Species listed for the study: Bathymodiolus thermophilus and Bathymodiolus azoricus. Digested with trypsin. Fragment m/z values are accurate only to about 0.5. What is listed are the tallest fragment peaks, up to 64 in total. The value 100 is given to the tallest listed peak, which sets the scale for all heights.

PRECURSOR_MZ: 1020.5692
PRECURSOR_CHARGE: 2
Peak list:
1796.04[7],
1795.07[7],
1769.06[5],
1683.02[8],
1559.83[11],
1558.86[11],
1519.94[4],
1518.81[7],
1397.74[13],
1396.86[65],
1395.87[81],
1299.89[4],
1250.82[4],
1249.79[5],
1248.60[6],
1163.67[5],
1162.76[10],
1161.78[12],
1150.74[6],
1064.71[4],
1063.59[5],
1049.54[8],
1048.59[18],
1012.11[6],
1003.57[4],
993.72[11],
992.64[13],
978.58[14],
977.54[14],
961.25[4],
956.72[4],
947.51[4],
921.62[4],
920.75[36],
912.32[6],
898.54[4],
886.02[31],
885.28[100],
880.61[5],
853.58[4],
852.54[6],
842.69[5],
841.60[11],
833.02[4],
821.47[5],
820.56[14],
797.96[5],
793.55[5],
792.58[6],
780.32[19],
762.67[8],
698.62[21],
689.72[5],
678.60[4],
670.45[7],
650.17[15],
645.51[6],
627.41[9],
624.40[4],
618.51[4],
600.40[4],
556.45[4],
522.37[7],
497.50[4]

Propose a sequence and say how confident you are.
SIAPIYPHLAGQQAAYIVK
ID confidence: 0.99
Also possible: none found

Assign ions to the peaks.
522.37 [y4], 627.41 [b6-H2O], 645.51 [b6], 650.17 [y12^2], 698.62 [y13^2], 780.32 [y14^2], 792.58 [y7], 841.60 [b16^2], 885.28 [y16^2], 920.75 [y17^2 or y8], 977.54 [y9], 992.64 [b9], 1048.59 [y10], 1049.54 [y10 iso1], 1063.59 [b10], 1064.71 [b10 iso1], 1161.78 [y11], 1162.76 [y11 iso1], 1248.60 [b12], 1249.79 [b12 iso1], 1395.87 [y13], 1396.86 [y13 iso1], 1518.81 [b15], 1519.94 [b15 iso1], 1558.86 [y14], 1559.83 [y14 iso1], 1769.06 [y16], 1795.07 [b17], 1796.04 [b17 iso1]

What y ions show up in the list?
y4, y7, y9, y10, y11, y12, y13, y14 and y16.

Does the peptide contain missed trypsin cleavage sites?
Missed cleavages: none.

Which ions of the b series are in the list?
b6, b9, b10, b12, b15, b16 and b17.